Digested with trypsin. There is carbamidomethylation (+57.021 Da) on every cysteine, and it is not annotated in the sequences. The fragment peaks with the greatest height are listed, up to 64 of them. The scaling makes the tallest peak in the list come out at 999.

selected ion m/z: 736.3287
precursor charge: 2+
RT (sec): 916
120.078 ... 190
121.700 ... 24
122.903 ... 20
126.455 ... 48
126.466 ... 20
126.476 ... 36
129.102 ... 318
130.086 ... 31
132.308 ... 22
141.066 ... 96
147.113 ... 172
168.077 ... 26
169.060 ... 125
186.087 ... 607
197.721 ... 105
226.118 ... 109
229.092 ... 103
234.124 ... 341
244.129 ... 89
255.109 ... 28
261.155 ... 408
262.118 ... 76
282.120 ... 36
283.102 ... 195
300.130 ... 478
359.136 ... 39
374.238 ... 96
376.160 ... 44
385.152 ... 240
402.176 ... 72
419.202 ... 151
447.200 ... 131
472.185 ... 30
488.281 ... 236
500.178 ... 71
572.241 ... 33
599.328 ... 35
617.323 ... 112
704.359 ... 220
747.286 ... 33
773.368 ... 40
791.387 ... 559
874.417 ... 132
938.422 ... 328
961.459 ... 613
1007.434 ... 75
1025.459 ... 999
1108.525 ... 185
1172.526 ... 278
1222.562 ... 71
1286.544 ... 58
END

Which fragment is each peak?
1025.459 → y9
961.459 → y9-CH4SO
186.087 → b2
791.387 → y7
300.130 → b3
261.155 → y2
234.124 → NF-CO internal
938.422 → y8
129.102 → y1-H2O
1172.526 → y10
488.281 → y4
704.359 → y6
283.102 → b3-NH3
120.078 → imm. F
1108.525 → y10-CH4SO
147.113 → y1
419.202 → a4
447.200 → b4
169.060 → b2-NH3
617.323 → y5
229.092 → NN internal
374.238 → y3
244.129 → y2-NH3
262.118 → NF internal
1007.434 → y9-H2O
1222.562 → y11-CH4SO
376.160 → NNF internal
773.368 → y7-H2O
282.120 → b3-H2O
130.086 → y1-NH3
168.077 → b2-H2O

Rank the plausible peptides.
ANNFSM[Oxidation]SSENLNK
Posterior probability: 99%